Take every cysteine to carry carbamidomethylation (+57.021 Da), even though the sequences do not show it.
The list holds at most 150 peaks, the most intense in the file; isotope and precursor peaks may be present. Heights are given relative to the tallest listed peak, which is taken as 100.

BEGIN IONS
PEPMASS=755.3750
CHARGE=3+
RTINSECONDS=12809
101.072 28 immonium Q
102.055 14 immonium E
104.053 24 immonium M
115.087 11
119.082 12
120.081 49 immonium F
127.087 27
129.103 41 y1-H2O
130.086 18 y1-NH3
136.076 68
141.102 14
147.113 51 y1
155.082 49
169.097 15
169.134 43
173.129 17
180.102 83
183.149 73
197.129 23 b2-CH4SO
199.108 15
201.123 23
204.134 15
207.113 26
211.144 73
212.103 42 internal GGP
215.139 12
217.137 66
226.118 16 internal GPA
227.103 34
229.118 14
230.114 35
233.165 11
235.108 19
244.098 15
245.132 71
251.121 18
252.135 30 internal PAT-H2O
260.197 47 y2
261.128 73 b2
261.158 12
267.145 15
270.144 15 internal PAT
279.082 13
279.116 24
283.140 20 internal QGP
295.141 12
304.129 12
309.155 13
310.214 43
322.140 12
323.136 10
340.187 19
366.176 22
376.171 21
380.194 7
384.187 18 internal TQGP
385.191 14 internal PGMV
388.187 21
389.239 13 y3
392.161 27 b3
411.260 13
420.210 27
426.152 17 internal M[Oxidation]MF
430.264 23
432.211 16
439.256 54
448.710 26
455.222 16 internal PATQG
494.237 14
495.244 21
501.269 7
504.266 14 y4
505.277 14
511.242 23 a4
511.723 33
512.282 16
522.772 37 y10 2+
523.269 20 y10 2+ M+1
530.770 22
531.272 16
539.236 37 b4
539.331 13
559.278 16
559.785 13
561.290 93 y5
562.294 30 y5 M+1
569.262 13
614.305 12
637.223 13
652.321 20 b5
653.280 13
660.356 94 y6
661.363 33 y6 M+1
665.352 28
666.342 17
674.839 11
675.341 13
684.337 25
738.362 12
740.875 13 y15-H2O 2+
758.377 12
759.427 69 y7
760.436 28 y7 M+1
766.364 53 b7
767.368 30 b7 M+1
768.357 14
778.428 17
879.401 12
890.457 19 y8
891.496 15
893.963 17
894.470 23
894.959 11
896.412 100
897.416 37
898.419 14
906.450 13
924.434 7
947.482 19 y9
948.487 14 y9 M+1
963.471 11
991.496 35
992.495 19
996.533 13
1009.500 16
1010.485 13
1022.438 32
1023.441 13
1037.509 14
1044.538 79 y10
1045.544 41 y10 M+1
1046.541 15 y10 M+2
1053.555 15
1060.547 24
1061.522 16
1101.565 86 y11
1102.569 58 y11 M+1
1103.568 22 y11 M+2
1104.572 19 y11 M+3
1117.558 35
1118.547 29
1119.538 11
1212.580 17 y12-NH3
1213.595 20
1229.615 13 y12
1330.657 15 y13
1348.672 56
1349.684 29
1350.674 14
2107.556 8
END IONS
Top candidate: IM[Oxidation]MFIGGPATQGPGMVVGDELK [75%] / IMM[Oxidation]FIGGPATQGPGMVVGDELK [20%]
Measured neutral mass: 2263.103 Da

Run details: Source organism: Homo sapiens. Recorded for this sample: material: cells; extract: HLA class I bound peptides (immunoprecipitation); fraction: SCX fraction 1. Precursors were fragmented using HCD.